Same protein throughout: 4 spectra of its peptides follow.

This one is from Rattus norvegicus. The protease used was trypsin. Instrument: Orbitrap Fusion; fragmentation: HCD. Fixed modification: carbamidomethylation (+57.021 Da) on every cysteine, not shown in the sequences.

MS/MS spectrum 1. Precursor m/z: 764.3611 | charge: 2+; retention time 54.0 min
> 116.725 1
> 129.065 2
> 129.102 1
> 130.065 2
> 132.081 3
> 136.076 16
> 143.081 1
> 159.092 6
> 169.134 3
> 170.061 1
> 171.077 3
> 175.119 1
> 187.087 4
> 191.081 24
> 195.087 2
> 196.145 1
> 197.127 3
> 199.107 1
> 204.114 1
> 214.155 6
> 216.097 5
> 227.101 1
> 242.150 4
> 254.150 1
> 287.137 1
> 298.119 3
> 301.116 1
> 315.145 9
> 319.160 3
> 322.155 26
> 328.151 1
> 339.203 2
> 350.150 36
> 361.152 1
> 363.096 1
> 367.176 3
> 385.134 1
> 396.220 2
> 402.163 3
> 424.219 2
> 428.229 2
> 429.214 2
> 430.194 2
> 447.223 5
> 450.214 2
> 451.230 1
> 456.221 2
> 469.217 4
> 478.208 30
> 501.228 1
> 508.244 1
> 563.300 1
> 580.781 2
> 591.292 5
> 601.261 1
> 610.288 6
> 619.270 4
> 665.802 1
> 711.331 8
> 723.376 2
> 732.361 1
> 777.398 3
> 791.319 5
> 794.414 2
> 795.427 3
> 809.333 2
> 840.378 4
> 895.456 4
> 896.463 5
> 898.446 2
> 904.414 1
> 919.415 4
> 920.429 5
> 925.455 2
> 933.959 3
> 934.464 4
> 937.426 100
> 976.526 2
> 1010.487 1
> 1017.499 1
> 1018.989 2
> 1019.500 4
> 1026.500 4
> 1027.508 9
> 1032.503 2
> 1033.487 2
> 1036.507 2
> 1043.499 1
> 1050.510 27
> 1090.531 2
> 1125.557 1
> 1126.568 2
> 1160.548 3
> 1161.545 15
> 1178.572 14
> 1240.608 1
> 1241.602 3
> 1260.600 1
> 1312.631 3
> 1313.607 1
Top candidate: YWQLPETYQGDK
Match probability: 99%
Interpreted peaks: 937.43 is y8; 350.15 is b2; 478.21 is b3; 1050.51 is y9; 322.16 is a2; 136.08 is Imm-Y; 1161.55 is y10-NH3; 1178.57 is y10; 315.15 is WQ internal; 711.33 is y6; 610.29 is y5; 159.09 is Imm-W; 214.16 is QL-CO internal; 447.22 is y4; 591.29 is b4; 469.22 is y8++; 840.38 is y7; 242.15 is QL internal; 619.27 is PETYQ internal; 919.42 is y8-H2O; 319.16 is y3; 1160.55 is y10-H2O; 428.23 is WQL internal; 430.19 is y4-NH3; 580.78 is y10-H2O++; 339.20 is QLP internal; 1032.50 is y9-H2O; 429.21 is y4-H2O; 1033.49 is y9-NH3; 450.21 is a3; 328.15 is PET internal; 563.30 is a4; 227.10 is PE internal; 301.12 is QGD internal; 129.10 is y1-H2O; 199.11 is PE-CO internal

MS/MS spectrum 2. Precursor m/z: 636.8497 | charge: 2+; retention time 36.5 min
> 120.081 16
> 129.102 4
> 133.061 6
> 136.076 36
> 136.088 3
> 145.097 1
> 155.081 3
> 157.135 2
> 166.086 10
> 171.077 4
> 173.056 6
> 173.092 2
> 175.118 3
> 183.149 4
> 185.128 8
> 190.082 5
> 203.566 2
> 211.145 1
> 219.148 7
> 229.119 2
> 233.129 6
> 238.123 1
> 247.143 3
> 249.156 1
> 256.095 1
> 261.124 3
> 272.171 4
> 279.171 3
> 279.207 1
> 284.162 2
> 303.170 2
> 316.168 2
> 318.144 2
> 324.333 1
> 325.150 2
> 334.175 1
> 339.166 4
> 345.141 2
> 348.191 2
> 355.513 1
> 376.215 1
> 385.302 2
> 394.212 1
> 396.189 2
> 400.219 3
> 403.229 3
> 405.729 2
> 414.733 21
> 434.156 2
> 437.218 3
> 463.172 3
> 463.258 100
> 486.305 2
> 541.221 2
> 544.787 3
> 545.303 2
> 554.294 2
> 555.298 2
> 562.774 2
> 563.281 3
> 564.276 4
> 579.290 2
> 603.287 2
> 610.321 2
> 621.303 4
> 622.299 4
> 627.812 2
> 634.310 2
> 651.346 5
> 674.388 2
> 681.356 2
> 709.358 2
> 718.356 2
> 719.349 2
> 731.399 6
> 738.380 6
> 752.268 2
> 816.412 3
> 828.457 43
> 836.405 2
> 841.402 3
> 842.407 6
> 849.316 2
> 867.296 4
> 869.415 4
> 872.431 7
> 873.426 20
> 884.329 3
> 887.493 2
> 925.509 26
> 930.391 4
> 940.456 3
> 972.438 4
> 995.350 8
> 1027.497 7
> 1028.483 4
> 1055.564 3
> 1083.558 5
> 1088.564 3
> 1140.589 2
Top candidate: IAYPPGSTPTIR
Match probability: 99%
Interpreted peaks: 463.26 is y9++; 828.46 is y8; 136.08 is Imm-Y; 925.51 is y9; 414.73 is y8++; 185.13 is b2; 731.40 is y7; 233.13 is YP-CO internal; 339.17 is PPGS internal; 544.79 is y10++; 261.12 is YP internal; 155.08 is PG internal; 1088.56 is y10; 175.12 is y1; 157.14 is a2; 348.19 is b3; 674.39 is y6; 405.73 is y8-H2O++; 486.31 is y4

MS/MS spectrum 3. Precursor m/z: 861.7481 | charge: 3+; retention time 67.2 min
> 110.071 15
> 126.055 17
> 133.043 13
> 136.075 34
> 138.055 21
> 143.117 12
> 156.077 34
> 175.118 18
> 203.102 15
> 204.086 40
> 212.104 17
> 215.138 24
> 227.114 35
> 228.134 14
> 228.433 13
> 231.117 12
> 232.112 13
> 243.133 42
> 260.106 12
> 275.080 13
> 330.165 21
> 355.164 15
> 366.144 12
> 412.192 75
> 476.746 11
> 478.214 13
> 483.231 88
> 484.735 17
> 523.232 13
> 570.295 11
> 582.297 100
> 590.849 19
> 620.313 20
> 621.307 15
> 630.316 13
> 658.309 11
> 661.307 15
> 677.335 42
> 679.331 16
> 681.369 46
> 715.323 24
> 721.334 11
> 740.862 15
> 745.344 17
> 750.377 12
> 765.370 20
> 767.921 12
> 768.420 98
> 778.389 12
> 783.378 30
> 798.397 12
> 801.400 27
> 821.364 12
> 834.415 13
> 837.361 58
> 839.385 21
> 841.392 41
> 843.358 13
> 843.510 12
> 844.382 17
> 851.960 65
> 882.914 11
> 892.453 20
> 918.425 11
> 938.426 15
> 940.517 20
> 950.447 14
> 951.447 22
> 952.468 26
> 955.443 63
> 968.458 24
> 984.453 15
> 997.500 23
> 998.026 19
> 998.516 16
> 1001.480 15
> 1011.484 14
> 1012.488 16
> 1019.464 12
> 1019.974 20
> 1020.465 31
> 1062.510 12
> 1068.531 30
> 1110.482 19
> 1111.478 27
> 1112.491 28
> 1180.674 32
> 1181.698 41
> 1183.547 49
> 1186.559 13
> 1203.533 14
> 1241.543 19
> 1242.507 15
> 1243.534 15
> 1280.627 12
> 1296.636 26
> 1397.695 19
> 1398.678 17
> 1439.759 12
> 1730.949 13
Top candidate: IESSSPTVAEGQTLDLNCVVAGQAH
Match probability: 99%
Interpreted peaks: 582.30 is y6; 483.23 is y5; 412.19 is y4; 955.44 is y9; 1183.55 is y11; 681.37 is y7; 243.13 is b2; 841.39 is y8; 227.11 is y2; 156.08 is y1; 783.38 is b8-H2O; 1068.53 is y10; 801.40 is b8; 1296.64 is y12; 215.14 is a2; 330.17 is b3; 1397.70 is y13; 110.07 is Imm-H; 938.43 is y9-NH3; 1001.48 is b10; 228.13 is VAG internal; 133.04 is Imm-C(cam); 1186.56 is b12; 882.91 is y17-H2O++

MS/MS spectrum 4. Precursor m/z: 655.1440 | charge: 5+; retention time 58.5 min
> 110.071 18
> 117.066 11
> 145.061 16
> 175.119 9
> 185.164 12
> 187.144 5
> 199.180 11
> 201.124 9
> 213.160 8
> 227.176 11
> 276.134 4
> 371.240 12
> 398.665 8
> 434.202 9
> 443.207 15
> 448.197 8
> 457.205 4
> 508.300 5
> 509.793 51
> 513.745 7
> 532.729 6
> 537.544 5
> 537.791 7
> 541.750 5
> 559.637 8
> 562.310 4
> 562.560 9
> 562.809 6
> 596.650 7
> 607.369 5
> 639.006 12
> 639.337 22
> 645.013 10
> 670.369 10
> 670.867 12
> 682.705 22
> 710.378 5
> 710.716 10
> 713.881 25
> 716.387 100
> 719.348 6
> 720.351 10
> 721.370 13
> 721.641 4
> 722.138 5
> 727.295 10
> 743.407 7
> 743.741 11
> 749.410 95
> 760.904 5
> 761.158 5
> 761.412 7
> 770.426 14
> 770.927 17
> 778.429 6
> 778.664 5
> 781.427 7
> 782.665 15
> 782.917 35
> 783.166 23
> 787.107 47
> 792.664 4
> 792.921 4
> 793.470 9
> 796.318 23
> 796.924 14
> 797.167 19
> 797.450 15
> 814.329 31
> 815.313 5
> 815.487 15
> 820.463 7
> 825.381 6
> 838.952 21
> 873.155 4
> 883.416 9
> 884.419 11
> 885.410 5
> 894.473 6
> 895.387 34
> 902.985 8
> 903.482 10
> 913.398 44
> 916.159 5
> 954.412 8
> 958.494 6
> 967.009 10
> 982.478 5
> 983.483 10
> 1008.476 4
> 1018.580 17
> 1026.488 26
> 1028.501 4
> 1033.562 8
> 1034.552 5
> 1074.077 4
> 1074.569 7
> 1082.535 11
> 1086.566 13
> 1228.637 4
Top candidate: SGSGTHEASVLVTIQQHLSPSHPQSVVHPVR
Match probability: 99%
Interpreted peaks: 716.39 is y19+++; 749.41 is y20+++; 509.79 is y9++; 787.11 is y21+++; 913.40 is b10; 895.39 is b10-H2O; 814.33 is b9; 1026.49 is b11; 713.88 is y13++; 796.32 is b9-H2O; 682.71 is y18+++; 838.95 is y15++; 110.07 is Imm-H; 770.93 is y14++ isotope; 1018.58 is y9; 145.06 is b2; 770.43 is y14++; 670.87 is y12++ isotope; 371.24 is y3; 185.16 is VL-CO internal; 117.07 is a2; 903.48 is y16++ isotope; 670.37 is y12++; 727.30 is b8; 645.01 is y17+++; 201.12 is VT internal; 793.47 is y7; 175.12 is y1; 448.20 is b10-H2O++; 902.99 is y16++; 559.64 is y15+++; 398.67 is b9-H2O++; 213.16 is VL internal; 761.41 is y14-H2O++; 513.75 is b11++; 894.47 is y16-NH3++; 508.30 is y4; 607.37 is y5; 885.41 is a10; 457.21 is b10++; 1074.08 is y19++; 1008.48 is b11-H2O

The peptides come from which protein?
Heparan sulfate proteoglycan 2 (Hspg2, F1LTJ5).